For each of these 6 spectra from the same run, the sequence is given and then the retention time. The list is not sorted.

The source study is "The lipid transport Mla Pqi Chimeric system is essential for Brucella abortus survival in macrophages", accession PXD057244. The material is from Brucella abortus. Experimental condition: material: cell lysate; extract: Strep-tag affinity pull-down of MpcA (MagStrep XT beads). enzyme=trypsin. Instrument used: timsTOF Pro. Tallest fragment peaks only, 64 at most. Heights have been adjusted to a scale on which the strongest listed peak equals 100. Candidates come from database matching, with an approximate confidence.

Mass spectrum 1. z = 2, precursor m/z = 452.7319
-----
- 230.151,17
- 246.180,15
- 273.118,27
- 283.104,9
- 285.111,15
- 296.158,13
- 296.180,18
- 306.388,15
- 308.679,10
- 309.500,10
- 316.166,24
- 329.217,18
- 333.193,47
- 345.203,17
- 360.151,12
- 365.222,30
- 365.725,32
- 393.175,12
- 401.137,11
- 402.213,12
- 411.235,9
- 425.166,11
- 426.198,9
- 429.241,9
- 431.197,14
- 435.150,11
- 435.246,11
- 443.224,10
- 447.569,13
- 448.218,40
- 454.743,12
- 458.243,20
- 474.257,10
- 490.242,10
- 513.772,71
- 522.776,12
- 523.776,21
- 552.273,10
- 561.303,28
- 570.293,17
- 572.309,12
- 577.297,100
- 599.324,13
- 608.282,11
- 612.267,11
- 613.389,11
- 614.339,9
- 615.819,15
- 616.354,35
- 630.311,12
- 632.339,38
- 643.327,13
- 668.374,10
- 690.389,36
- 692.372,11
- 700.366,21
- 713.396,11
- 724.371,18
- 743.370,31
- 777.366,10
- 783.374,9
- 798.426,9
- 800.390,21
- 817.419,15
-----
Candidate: SGQALN(deam)WK (confidence 99%)
Labelled peaks:
b3	273.118
y2-NH3	316.166
y2	333.193
y3-NH3	431.197
y3	448.218
y4	561.303
y5	632.339
y6-NH3	743.370
y7-NH3	800.390
y7	817.419
Recorded at 19.8 min

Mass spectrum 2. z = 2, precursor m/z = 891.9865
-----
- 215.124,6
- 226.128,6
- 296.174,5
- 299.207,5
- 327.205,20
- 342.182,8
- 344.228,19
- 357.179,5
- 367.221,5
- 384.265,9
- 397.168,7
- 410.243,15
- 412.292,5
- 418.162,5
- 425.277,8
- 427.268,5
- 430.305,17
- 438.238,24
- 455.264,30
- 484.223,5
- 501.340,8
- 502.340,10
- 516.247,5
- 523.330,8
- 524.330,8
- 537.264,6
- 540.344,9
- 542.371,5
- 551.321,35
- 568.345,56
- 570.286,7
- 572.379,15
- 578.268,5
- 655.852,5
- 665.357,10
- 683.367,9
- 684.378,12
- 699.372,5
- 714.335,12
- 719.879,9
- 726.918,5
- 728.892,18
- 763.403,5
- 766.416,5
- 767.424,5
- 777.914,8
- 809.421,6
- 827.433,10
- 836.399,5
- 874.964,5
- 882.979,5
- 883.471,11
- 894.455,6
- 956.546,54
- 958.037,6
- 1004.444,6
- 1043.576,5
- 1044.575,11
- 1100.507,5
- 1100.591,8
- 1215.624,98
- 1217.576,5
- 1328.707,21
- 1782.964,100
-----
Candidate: GGVLQIN(deam)GSPTDAAAGLIK (confidence 99%)
Labelled peaks:
a4	299.207
b4	327.205
internal QIN(deam)	357.179
y4-H2O	412.292
a5	427.268
y4	430.305
b5-NH3	438.238
b5	455.264
y5	501.340
b6-NH3	551.321
b6	568.345
y6	572.379
y14-H2O^2	655.852
b7-H2O	665.357
b7	683.367
y15-H2O^2	719.879
y15^2	728.892
b9-H2O	809.421
b9	827.433
parent-H2O^2	882.979
parent-NH3^2	883.471
y10	956.546
y11	1043.576
y12	1100.591
y13	1215.624
y14	1328.707
parent	1782.964
Recorded at 40.9 min

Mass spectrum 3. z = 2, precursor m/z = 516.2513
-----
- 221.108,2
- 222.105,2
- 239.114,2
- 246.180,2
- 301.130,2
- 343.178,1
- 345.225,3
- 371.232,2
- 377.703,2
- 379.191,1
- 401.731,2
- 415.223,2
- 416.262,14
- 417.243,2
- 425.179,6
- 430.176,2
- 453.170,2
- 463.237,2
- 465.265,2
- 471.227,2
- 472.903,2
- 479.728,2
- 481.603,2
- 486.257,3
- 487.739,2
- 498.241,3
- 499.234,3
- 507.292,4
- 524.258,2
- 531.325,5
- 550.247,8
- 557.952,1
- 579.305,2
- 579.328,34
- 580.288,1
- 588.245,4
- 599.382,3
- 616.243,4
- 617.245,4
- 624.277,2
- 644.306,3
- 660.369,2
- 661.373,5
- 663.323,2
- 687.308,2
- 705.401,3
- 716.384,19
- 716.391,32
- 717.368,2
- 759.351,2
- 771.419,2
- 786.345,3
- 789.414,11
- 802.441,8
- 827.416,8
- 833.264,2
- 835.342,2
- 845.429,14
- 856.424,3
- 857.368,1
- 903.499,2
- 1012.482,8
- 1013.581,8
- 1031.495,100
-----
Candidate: GEEHYAVAR (confidence 99%)
Labelled peaks:
y3	345.225
y4	416.262
a4	425.179
internal EHY	430.176
b4	453.170
y8^2	487.739
y5	579.328
a5	588.245
b5	616.243
y6	716.384
b7	786.345
y7-H2O	827.416
y7	845.429
b8	857.368
parent	1031.495
Recorded at 14.5 min

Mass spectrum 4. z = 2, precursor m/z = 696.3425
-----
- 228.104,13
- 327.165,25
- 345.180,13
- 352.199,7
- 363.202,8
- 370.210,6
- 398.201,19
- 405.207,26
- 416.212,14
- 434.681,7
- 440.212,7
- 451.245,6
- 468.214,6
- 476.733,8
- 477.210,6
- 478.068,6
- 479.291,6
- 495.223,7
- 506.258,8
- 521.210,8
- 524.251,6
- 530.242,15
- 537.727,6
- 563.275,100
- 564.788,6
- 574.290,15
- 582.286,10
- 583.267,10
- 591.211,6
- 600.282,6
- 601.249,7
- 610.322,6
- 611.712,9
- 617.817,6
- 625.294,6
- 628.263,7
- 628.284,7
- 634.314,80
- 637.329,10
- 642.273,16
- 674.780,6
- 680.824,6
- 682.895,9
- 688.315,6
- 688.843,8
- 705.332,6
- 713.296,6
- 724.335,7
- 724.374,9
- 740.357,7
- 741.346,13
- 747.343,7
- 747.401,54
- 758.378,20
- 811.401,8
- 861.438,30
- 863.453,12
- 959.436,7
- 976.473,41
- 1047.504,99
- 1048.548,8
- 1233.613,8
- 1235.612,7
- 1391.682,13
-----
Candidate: SASVADNLAGTETR (confidence 99%)
Labelled peaks:
b4-H2O	327.165
b4	345.180
b5-H2O	398.201
y3	405.207
b5	416.212
y4	506.258
y10^2	524.251
y5	563.275
y11-H2O^2	564.788
b7-NH3	628.263
y6	634.314
b8-H2O	740.357
b8-NH3	741.346
y7	747.401
b8	758.378
b9-H2O	811.401
y8	861.438
y9-NH3	959.436
y9	976.473
y10	1047.504
y12	1233.613
parent	1391.682
Recorded at 19.7 min

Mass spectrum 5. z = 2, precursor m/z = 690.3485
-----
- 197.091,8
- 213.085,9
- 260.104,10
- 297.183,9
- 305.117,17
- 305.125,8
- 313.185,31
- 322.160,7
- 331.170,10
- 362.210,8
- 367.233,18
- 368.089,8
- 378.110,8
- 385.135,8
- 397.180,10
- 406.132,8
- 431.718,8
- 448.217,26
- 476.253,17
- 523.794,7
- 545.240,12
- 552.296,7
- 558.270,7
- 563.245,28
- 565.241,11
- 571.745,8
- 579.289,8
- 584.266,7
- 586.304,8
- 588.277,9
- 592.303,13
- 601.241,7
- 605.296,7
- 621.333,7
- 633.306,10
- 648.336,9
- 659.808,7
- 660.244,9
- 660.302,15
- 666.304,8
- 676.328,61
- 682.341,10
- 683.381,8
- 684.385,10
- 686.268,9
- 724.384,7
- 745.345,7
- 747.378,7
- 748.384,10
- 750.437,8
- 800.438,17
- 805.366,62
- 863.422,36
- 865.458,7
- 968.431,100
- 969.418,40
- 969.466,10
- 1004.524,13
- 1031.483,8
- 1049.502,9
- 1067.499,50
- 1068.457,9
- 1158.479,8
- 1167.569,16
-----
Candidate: VNVVYEIN(deam)EGSR (confidence 99%)
Labelled peaks:
b2-NH3	197.091
b3	313.185
internal VVY	362.210
y4	448.217
internal NVVY	476.253
y5-H2O	545.240
y5	563.245
y6	676.328
y7	805.366
y8	968.431
y9-H2O	1049.502
y9	1067.499
Recorded at 28.7 min

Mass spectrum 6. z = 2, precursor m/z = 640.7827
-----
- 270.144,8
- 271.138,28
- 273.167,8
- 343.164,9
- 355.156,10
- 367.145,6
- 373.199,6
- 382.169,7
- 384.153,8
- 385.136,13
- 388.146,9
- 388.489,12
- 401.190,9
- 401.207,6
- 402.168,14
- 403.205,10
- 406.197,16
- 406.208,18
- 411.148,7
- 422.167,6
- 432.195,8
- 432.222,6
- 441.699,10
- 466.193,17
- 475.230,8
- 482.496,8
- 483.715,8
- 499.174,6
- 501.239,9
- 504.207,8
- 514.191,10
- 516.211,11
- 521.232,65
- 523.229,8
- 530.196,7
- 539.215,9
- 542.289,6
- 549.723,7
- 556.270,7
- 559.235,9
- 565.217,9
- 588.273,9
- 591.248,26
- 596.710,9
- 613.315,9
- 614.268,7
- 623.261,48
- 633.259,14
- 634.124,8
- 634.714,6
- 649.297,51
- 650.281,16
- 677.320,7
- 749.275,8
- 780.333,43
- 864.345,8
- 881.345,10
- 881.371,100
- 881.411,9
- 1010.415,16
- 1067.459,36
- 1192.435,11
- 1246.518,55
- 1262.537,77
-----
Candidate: VNGETMQN(deam)GSSR (confidence 99%)
Labelled peaks:
b3	271.138
b4-H2O	382.169
internal QN(deam)GS	388.146
y4	406.208
y8-H2O^2	432.195
b5	501.239
y5-NH3	504.207
y5	521.232
y11^2	591.248
b6-H2O	614.268
y6	649.297
y7	780.333
y8-NH3	864.345
y8	881.371
y9	1010.415
y10	1067.459
Recorded at 9.4 min